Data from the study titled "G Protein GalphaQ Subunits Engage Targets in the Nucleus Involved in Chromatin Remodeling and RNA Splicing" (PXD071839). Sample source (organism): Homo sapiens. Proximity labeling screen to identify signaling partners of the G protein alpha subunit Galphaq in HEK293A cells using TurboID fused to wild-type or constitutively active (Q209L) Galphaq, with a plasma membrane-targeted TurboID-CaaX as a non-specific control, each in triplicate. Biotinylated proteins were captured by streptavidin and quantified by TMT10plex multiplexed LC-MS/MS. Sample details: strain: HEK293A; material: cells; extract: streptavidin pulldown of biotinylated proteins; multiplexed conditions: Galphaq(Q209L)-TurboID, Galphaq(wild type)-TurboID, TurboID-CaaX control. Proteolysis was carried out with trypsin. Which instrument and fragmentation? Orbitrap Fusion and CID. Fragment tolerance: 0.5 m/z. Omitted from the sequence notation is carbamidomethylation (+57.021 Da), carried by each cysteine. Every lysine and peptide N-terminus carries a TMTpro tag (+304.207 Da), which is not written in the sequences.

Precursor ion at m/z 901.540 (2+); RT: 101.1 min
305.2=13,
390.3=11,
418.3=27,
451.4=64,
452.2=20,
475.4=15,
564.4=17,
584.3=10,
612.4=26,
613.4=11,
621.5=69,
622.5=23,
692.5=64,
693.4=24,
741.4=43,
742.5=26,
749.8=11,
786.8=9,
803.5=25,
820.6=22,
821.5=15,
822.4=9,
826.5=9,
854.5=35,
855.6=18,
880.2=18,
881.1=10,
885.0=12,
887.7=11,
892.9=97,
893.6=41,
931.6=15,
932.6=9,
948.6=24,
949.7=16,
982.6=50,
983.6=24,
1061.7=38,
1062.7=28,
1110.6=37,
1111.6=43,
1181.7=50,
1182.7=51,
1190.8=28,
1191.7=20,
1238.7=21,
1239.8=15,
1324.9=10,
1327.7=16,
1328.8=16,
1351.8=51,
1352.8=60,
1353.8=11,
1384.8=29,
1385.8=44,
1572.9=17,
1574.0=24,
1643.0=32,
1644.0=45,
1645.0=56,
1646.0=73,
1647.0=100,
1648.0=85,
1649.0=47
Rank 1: LGHELQQAGLK, probability 0.99
Bond coverage: 10 of 10
Species: Homo sapiens
Measured neutral mass: 1801.065 Da
Peak annotations:
390.3: a1
418.3: b1
451.4: y1
452.2: y1 13C
475.4: b2
564.4: y2
584.3: a3
612.4: b3
613.4: b3 13C
621.5: y3
622.5: y3 13C
692.5: y4
693.4: y4 13C
741.4: b4
742.5: b4 13C
803.5: y5-NH3
820.6: y5
854.5: b5
855.6: b5 13C
892.9: p-H2O^2
931.6: y6-NH3
932.6: y6-NH3 13C
948.6: y6
949.7: y6 13C
982.6: b6
983.6: b6 13C
1061.7: y7
1062.7: y7 13C
1110.6: b7
1181.7: b8
1190.8: y8
1191.7: y8 13C
1238.7: b9
1239.8: b9 13C
1327.7: y9
1328.8: y9 13C
1351.8: b10
1384.8: y10